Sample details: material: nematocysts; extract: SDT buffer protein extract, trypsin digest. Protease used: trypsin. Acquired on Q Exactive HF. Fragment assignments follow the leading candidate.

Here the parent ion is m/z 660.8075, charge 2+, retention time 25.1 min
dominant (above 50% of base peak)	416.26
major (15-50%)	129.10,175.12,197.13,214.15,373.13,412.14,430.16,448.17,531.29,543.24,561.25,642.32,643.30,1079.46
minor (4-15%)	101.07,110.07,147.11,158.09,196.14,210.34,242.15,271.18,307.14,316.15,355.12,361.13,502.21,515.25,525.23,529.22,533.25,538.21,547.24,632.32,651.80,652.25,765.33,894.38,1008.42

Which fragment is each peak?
{"101.07": "a(1)", "129.10": "y(1)-H2O", "147.11": "y(1)", "214.15": "a(2)", "242.15": "b(2)", "307.14": "y(2)", "538.21": "y(4)", "651.80": "precursor-H2O++", "652.25": "y(5)", "765.33": "y(6)", "894.38": "y(7)", "1008.42": "y(8)", "1079.46": "y(9)"}

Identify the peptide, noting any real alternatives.
QIANELNC[+57.0215]AC[+57.0215]K (99%)